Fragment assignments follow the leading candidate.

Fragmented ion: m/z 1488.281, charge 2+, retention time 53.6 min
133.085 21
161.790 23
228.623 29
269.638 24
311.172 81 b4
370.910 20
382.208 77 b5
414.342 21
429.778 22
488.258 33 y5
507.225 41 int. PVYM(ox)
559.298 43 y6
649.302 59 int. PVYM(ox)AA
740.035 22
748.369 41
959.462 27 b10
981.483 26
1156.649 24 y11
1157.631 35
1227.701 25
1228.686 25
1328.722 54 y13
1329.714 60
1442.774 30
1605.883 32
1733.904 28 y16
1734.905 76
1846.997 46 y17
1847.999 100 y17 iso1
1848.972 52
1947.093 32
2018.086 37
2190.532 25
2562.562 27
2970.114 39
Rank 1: (+26)-VGAGAPVYM(ox)AAVLEYLTAEILELAGNAAR [40%]
Precursor neutral mass: 2974.547 Da

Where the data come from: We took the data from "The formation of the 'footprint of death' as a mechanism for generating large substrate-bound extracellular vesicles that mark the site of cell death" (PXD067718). The specimen is from Homo sapiens. Sample conditions: strain: A431; treatment: BH3-mimetic cocktail (ABT-737 plus S63845); dose: 2.5 µM ABT-737, 0.5 µM S63845. The peptides result from digestion with trypsin. Setup: Orbitrap Eclipse, HCD.